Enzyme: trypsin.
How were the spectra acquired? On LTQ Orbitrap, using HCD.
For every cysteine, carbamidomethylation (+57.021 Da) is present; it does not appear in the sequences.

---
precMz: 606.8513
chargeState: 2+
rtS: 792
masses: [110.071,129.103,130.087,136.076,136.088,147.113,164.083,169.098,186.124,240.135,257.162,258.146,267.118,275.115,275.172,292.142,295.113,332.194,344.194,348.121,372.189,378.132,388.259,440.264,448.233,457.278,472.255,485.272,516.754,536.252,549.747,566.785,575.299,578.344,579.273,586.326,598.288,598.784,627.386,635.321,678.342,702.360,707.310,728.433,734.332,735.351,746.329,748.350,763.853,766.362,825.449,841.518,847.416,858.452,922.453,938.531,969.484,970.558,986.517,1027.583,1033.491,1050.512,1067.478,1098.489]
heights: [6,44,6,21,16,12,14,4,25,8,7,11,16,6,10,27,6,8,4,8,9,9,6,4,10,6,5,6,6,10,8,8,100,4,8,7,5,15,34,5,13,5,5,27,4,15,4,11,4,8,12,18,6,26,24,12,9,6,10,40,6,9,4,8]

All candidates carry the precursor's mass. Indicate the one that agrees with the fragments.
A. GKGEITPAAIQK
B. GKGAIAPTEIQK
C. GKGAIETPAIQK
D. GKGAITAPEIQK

Answer: A
Ion matches (b and y): 15 for A, 9 for B, 9 for C and 9 for D.

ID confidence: 0.99
Ions assigned:
  129.103 y1-H2O+
  1027.583 y10+
  627.386 y6+
  728.433 y7+
  186.124 b2+
  841.518 y8+
  938.531 b10+
  147.113 y1+
  825.449 b9+
  258.146 y2-NH3+
  275.172 y2+
  372.189 b4+
  240.135 int. PAA
  257.162 y2-H2O+
  586.326 b6+
  457.278 a5+
  130.087 y1-NH3+
  970.558 y9+
  485.272 b5+
  388.259 y3+
  169.098 b2-NH3+
  344.194 a4+
  578.344 y11++